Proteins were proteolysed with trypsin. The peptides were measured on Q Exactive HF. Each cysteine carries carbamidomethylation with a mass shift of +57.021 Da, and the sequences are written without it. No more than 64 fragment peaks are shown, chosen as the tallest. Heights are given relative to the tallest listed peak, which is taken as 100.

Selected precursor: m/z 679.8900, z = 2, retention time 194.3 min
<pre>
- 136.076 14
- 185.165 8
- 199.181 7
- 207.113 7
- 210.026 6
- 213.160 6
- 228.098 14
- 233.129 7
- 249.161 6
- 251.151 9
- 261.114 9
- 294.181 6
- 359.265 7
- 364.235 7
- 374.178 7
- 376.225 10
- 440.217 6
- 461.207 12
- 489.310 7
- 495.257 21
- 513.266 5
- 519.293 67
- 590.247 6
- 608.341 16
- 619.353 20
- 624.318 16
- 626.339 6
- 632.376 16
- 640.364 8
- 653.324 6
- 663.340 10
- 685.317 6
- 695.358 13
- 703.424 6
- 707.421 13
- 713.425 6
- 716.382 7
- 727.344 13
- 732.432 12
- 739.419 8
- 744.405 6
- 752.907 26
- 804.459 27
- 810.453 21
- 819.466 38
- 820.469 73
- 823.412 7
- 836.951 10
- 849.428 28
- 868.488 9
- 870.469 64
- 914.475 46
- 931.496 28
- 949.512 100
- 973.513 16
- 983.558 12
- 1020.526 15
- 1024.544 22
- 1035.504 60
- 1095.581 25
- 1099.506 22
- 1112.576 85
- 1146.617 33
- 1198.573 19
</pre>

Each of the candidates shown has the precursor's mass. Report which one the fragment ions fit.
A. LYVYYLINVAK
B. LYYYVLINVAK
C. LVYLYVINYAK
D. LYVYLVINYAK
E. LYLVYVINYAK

Choice C, LVYLYVINYAK. Match counts for b and y ions: 2 for A, 1 for B, 9 for C, 5 for D and 5 for E.

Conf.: 0.99
Peak identities:
y4 495.257
y5 +I 608.341
y6 +V 707.421
y7 +Y 870.469
y8 +L 983.558
y9 +Y 1146.617
b2 +LV 213.160
b3 +Y 376.225
b4 +L 489.310
a2 185.165
immonium Y 136.076
Likely also present: IIGLDQVAGM[Oxidation]SETALPGAFK/3 at m/z 678.69, with y2 294.181, y5 519.293, y6 632.376, b6 640.364, y8 804.459